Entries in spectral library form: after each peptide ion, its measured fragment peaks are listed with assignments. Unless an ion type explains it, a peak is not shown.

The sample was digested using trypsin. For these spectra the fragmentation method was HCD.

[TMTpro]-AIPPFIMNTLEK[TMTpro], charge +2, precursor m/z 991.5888
#1 120.081,"5" (immonium F)
#2 211.145,"3" (IP internal)
#3 245.129,"3" (PF internal)
#4 305.215,"14" (whole tag)
#5 342.182,"8" (PPF internal)
#6 348.257,"14" (a1+)
#7 358.213,"3" (PFI internal)
#8 376.252,"100" (b1+)
#9 451.320,"32" (y1+)
#10 455.265,"9" (IPPF internal)
#11 461.341,"19" (a2+)
#12 489.336,"80" (b2+)
#13 580.362,"12" (y2+)
#14 586.308,"5" (PPFIM internal)
#15 693.449,"8" (y3+)
#16 700.348,"4" (PPFIMN internal)
#17 747.421,"9" (y10++)
#18 794.494,"10" (y4+)
#19 908.537,"9" (y5+)
#20 1039.577,"7" (y6+)
#21 1396.776,"3" (y9+)
#22 1476.819,"4" (y10-NH3+)
#23 1493.836,"16" (y10+)
Assignment confidence: high

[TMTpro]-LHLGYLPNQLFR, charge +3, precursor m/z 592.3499
#1 110.072,"83" (immonium H)
#2 120.081,"8" (immonium F)
#3 136.076,"23" (immonium Y)
#4 175.119,"18" (y1+)
#5 212.103,"9" (PN internal)
#6 278.183,"58" (b2++)
#7 305.215,"17" (whole tag)
#8 334.725,"15" (b3++)
#9 340.162,"18" (PNQ internal)
#10 363.235,"71" (b4++)
#11 390.304,"13" (a1+)
#12 418.299,"82" (b1+)
#13 444.767,"11" (b5++)
#14 453.247,"8" (LPNQ internal)
#15 527.363,"11" (a2+)
#16 555.358,"55" (b2+)
#17 677.374,"14" (y5+)
#18 725.463,"9" (b4+)
#19 757.400,"10" (y6-NH3+)
#20 774.426,"100" (y6+)
#21 887.512,"14" (y7+)
#22 1050.576,"10" (y8+)
#23 1107.596,"34" (y9+)
#24 1220.682,"7" (y10+)
Assignment confidence: high

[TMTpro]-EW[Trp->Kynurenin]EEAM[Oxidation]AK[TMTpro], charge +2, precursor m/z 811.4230
#1 305.215,"14" (whole tag)
#2 406.263,"8" (a1+)
#3 434.257,"25" (b1+)
#4 451.321,"26" (y1+)
#5 522.358,"20" (y2+)
#6 605.394,"18" (y3-CH4SO+)
#7 624.331,"13" (b2+)
#8 676.432,"16" (y4-CH4SO+)
#9 725.378,"7" (a3+)
#10 740.429,"5" (y4+)
#11 753.374,"21" (b3+)
#12 779.424,"100" (prec-CH4SO++)
#13 805.474,"9" (y5-CH4SO+)
#14 854.421,"10" (a4+)
#15 882.417,"27" (b4+)
#16 925.459,"5" (a5+)
#17 934.518,"6" (y6-CH4SO+)
#18 953.454,"25" (b5+)
#19 1036.491,"15" (b6-CH4SO+)
#20 1100.490,"5" (b6+)
#21 1107.535,"12" (b7-CH4SO+)
#22 1124.591,"9" (y7-CH4SO+)
Assignment confidence: fairly high

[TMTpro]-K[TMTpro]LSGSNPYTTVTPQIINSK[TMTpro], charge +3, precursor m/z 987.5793
#1 101.071,"8" (immonium Q)
#2 226.119,"42" (PQ internal)
#3 305.215,"11" (whole tag)
#4 339.203,"28" (PQI internal)
#5 440.251,"8" (TPQI internal)
#6 451.320,"38" (y1+)
#7 538.353,"47" (y2+)
#8 541.347,"9" (b5++)
#9 552.341,"13" (y7++)
#10 598.369,"100" (b6++)
#11 646.895,"31" (b7++)
#12 652.396,"77" (y3+)
#13 728.427,"57" (b8++)
#14 737.517,"16" (b1+)
#15 765.480,"62" (y4+)
#16 769.945,"32" (b9-H2O++)
#17 778.951,"45" (b9++)
#18 820.469,"79" (b10-H2O++)
#19 829.475,"25" (b10++)
#20 850.602,"10" (b2+)
#21 870.004,"23" (b11-H2O++)
#22 878.565,"28" (y5+)
#23 879.009,"10" (b11++)
#24 920.527,"10" (b12-H2O++)
#25 929.533,"15" (b12++)
#26 1081.687,"9" (b5+)
#27 1086.650,"11" (y7-NH3+)
#28 1103.676,"84" (y7+)
#29 1195.731,"44" (b6+)
#30 1204.724,"30" (y8+)
Assignment confidence: high